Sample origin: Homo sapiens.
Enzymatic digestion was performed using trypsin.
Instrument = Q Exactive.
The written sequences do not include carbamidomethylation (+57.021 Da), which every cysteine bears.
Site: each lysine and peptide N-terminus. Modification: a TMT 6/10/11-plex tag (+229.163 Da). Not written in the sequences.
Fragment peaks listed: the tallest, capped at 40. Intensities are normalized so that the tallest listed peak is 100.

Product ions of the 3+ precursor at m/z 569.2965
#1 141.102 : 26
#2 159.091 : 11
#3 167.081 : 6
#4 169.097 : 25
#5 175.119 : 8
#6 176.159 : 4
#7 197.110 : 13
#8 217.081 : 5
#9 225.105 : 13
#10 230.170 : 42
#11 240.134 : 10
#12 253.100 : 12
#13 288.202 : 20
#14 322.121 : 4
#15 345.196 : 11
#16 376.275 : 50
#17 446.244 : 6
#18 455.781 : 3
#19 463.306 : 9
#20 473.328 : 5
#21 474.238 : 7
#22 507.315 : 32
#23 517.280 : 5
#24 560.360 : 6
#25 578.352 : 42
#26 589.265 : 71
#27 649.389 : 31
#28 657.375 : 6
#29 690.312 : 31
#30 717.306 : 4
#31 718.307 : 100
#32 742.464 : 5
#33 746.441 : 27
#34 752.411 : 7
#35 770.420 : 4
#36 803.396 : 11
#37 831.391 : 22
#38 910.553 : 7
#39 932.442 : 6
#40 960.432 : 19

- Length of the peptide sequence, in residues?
  A total of 11 residues.

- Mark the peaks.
  141.10 int(PA-CO) | 169.10 int(PA) | 230.17 intact tag | 240.13 int(PAA) | 345.20 b(1) | 376.28 y(1) | 446.24 a(2) | 474.24 b(2) | 507.32 y(2) | 578.35 y(3) | 589.27 b(3) | 649.39 y(4) | 690.31 a(4) | 718.31 b(4) | 746.44 y(5) | 803.40 a(5) | 831.39 b(5) | 932.44 a(6) | 960.43 b(6)

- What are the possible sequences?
  DEDEIEPAAMK (secure, 99%)